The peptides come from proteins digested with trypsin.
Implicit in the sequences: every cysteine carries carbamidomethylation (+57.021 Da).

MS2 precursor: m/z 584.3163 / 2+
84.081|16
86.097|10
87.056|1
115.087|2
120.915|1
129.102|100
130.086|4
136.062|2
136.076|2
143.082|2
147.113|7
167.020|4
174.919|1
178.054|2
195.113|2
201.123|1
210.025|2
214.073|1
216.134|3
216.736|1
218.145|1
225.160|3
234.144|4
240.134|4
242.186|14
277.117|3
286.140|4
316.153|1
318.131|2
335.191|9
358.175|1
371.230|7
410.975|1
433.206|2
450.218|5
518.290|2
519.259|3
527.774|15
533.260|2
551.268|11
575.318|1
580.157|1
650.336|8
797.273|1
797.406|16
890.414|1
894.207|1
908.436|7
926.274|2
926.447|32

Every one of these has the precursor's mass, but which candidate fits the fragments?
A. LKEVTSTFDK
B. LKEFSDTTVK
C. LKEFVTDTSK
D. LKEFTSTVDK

Option: C; peptide: LKEFVTDTSK. Match counts for b and y ions: 6 for A, 8 for B, 12 for C and 8 for D.

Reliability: very high
Peak identities: y1 = 147.113; y2 = 234.144; y3 = 335.191; y4 = 450.218; y5 = 551.268; y6 = 650.336; y7 = 797.406; y8 = 926.447; y9(2+) = 527.774; b2 = 242.186; b3 = 371.230; b4 = 518.290; y1-18 = 129.102; y1-17 = 130.086; y2-18 = 216.134; y5-18 = 533.260; y8-18 = 908.436; y9-17(2+) = 519.259; b2-17 = 225.160; p-18(2+) = 575.318; internal VT = 201.123; internal EF = 277.117; internal VTD = 316.153; internal TDT = 318.131; immonium K-17 = 84.081; immonium L/I = 86.097